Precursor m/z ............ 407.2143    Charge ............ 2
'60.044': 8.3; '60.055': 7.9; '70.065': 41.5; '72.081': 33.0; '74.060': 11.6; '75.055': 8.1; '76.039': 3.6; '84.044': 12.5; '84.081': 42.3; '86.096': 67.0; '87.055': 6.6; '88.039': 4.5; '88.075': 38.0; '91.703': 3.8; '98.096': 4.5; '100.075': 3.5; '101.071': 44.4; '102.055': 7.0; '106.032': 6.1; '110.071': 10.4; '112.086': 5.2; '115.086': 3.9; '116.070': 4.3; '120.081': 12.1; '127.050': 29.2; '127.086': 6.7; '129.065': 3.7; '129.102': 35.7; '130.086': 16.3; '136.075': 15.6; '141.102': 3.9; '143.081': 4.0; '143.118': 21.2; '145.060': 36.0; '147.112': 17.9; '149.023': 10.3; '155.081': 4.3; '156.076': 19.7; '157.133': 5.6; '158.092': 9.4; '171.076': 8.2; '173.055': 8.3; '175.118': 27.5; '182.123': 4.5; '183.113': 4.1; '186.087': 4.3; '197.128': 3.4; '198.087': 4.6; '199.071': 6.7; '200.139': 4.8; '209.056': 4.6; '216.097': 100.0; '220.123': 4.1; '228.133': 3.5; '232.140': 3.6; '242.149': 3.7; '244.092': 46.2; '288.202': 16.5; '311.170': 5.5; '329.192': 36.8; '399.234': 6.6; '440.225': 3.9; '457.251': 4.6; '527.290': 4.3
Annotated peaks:
70.07,immonium P
84.04,immonium Q-NH3
86.10,immonium L/I
88.04,immonium D
101.07,immonium Q
112.09,immonium R-NH3
127.09,int PG-CO
145.06,a1
155.08,int PG
158.09,y1-NH3
173.06,b1
175.12,y1
216.10,a2
232.14,y2
242.15,int LQ
244.09,b2
329.19,y3
440.23,y4-NH3
457.25,y4
Candidate: (cam)-DALQPGR 85%
Modified residues: carbamidomethylation on the N-terminus
Matched intensity: 49%
Neutral mass: 812.414 Da

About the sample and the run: Sample details: genotype: wild type. The enzyme used for digestion was trypsin. Which fragmentation method? HCD.